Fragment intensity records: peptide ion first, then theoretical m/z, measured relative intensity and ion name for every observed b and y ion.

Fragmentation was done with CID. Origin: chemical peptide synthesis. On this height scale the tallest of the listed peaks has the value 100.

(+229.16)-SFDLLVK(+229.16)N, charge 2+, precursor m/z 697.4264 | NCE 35
(317.20,6%) b1
(464.27,5%) b2
(490.32,17%) y2
(579.30,100%) b3
(589.39,15%) y3
(631.40,63%) b7^2
(692.38,1%) b4
(702.47,4%) y4
(805.47,22%) b5
(815.56,58%) y5
(904.53,19%) b6
(930.58,6%) y6
(1077.65,7%) y7

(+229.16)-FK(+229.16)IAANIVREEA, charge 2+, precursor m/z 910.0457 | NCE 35
(377.24,3%) b1
(504.24,6%) y4
(552.35,36%) b6^2
(603.31,5%) y5
(608.89,25%) b7^2
(658.43,21%) b8^2
(716.39,7%) y6
(721.93,15%) y11^2
(734.50,21%) b2
(736.48,27%) b9^2
(801.00,29%) b10^2
(830.44,11%) y7
(847.58,15%) b3
(865.52,100%) b11^2
(918.62,6%) b4
(972.51,13%) y9
(989.65,6%) b5
(1085.59,14%) y10
(1103.70,11%) b6
(1216.78,10%) b7
(1315.85,8%) b8
(1442.85,8%) y11

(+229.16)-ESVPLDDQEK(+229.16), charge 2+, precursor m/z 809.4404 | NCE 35
(359.21,16%) b1
(376.28,18%) y1
(446.24,38%) b2
(488.76,2%) y6^2
(505.32,4%) y2
(537.29,2%) y7^2
(545.31,48%) b3
(586.82,2%) y8^2
(633.38,50%) y3
(642.37,3%) b4
(748.40,48%) y4
(755.45,8%) b5
(863.43,8%) y5
(870.48,35%) b6
(976.51,4%) y6
(985.50,38%) b7
(1073.57,100%) y7
(1113.56,3%) b8
(1172.64,7%) y8
(1242.61,12%) b9
(1259.67,12%) y9

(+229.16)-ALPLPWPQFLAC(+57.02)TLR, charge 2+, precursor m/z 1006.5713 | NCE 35
(301.21,18%) b1
(414.29,49%) b2
(511.34,8%) b3
(549.28,2%) y4
(553.29,3%) y9^2
(620.32,4%) y5
(624.43,38%) b4
(694.86,3%) y11^2
(721.48,1%) b5
(733.40,3%) y6
(751.40,2%) y12^2
(799.93,3%) y13^2
(856.47,4%) y14^2
(880.47,8%) y7
(907.56,20%) b6
(1105.58,50%) y9
(1132.67,2%) b8
(1279.74,2%) b9
(1291.66,6%) y10
(1388.71,89%) y11
(1392.82,3%) b10
(1463.86,2%) b11
(1501.80,6%) y12
(1598.85,100%) y13
(1711.94,9%) y14
(1838.02,2%) b14

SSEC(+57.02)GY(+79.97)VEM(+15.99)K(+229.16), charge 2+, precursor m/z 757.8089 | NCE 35
(304.11,2%) b3
(376.28,37%) y1
(464.14,7%) b4
(497.73,2%) y5^2
(521.17,3%) b5
(523.31,34%) y2
(526.24,3%) y6^2
(606.26,100%) y7^2
(652.35,77%) y3
(670.78,41%) y8^2
(714.29,22%) y9^2
(751.42,33%) y4
(764.20,4%) b6
(863.26,24%) b7
(992.31,12%) b8
(994.45,17%) y5
(1051.47,49%) y6
(1139.34,13%) b9
(1211.50,4%) y7
(1340.55,2%) y8

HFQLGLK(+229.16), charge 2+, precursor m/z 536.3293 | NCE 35
(263.64,9%) b4^2
(285.13,69%) b2
(330.24,1%) y4^2
(376.28,46%) y1
(394.27,1%) y5^2
(413.19,16%) b3
(467.80,11%) y6^2
(489.36,19%) y2
(526.28,30%) b4
(546.38,81%) y3
(583.30,10%) b5
(659.47,73%) y4
(696.38,18%) b6
(787.52,100%) y5
(934.59,17%) y6

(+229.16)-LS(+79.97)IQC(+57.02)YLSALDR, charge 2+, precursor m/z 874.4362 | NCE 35
(290.15,3%) y2
(343.25,48%) b1
(403.23,8%) y3
(474.27,24%) y4
(499.24,4%) y8^2
(510.25,12%) b2
(561.30,46%) y5
(563.27,4%) y9^2
(619.81,16%) y10^2
(623.34,12%) b3
(674.38,27%) y6
(703.31,6%) y11^2
(751.40,40%) b4
(837.45,79%) y7
(911.43,17%) b5
(997.48,67%) y8
(1074.49,17%) b6
(1125.54,99%) y9
(1187.57,66%) b7
(1238.62,100%) y10
(1274.61,5%) b8
(1345.64,4%) b9
(1405.62,19%) y11
(1458.73,10%) b10
(1573.75,40%) b11

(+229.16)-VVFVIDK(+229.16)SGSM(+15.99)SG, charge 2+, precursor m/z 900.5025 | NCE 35
(329.24,48%) b1
(428.31,57%) b2
(541.19,3%) y6
(575.38,76%) b3
(613.32,5%) y10^2
(630.41,30%) b7^2
(673.93,30%) b8^2
(674.44,100%) b4
(702.44,32%) b9^2
(736.39,2%) y12^2
(745.95,40%) b10^2
(787.53,83%) b5
(819.47,27%) b11^2
(862.99,17%) b12^2
(902.55,89%) b6
(1013.48,36%) y8
(1126.56,41%) y9
(1225.63,25%) y10
(1259.81,17%) b7
(1346.84,6%) b8
(1372.70,36%) y11
(1403.87,3%) b9
(1471.77,30%) y12
(1490.90,2%) b10

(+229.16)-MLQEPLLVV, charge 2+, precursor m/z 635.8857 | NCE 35
(217.15,17%) y2
(540.38,33%) y5
(731.40,33%) b4
(941.53,33%) b6
(1054.62,100%) b7

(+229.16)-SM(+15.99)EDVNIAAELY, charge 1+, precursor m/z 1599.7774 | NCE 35
(593.28,2%) b3
(708.31,21%) b4
(807.38,14%) b5
(921.42,26%) b6
(1034.50,45%) b7
(1105.54,40%) b8
(1176.58,34%) b9
(1305.62,90%) b10
(1418.70,100%) b11